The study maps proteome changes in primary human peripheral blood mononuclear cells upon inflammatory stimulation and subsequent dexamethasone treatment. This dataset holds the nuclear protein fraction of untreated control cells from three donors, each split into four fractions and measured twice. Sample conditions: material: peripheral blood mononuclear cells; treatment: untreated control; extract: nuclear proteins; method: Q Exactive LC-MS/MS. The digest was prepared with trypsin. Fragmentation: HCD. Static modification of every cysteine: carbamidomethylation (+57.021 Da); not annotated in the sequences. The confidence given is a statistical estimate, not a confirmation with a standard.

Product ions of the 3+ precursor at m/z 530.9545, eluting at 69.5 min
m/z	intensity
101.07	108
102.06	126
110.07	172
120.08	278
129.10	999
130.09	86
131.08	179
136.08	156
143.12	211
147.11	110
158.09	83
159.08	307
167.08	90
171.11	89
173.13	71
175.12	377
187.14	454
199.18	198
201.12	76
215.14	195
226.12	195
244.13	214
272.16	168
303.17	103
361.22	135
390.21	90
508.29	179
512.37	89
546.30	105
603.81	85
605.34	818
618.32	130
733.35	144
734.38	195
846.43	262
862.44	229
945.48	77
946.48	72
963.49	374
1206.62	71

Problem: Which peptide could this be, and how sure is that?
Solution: TGLIDKTQEPFSVR [99%]

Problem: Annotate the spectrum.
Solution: 175.12 -> y1; 361.22 -> y3; 508.29 -> y4; 605.34 -> y5; 303.17 -> y5++; 734.38 -> y6; 862.44 -> y7; 963.49 -> y8; 546.30 -> y9++; 1206.62 -> y10; 603.81 -> y10++; 159.08 -> b2; 272.16 -> b3; 158.09 -> y1-NH3; 945.48 -> y8-H2O; 131.08 -> a2; 143.12 -> internal GL-CO; 171.11 -> internal GL; 244.13 -> internal DK; 101.07 -> Imm-Q; 102.06 -> Imm-E; 120.08 -> Imm-F

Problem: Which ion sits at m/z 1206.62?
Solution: Ion: y10. m/z: 1206.62. Corresponds to the last 10 residues (DKTQEPFSVR), charge 1+.

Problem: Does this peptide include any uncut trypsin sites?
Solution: Yes: after K6 (1 in all).